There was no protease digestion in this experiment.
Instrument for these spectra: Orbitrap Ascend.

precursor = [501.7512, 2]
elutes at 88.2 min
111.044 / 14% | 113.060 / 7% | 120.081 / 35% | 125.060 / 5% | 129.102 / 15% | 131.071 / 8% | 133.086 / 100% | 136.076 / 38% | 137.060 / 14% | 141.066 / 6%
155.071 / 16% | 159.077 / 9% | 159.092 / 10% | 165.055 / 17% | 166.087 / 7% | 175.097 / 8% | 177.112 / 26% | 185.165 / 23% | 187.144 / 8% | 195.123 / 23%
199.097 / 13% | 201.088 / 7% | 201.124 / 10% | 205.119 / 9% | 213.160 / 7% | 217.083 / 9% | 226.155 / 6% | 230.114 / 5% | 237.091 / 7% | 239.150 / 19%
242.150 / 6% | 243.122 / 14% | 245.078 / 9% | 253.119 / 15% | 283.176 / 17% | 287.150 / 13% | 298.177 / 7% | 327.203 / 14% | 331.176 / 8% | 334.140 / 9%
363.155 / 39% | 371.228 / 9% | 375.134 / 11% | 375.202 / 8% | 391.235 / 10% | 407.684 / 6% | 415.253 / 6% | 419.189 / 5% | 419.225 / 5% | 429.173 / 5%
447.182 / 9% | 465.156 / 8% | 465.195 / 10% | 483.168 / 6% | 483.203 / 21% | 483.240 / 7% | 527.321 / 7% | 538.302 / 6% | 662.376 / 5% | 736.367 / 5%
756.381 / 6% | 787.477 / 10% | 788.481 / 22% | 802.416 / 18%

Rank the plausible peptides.
1. AEYTFPKF - 95%

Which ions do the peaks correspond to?
166.087 (y1), 391.235 (y3), 538.302 (y4), 802.416 (y6), 201.088 (b2), 465.195 (b4), 120.081 (imm F), 136.076 (imm Y)

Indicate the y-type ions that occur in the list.
y1, y3, y4 and y6.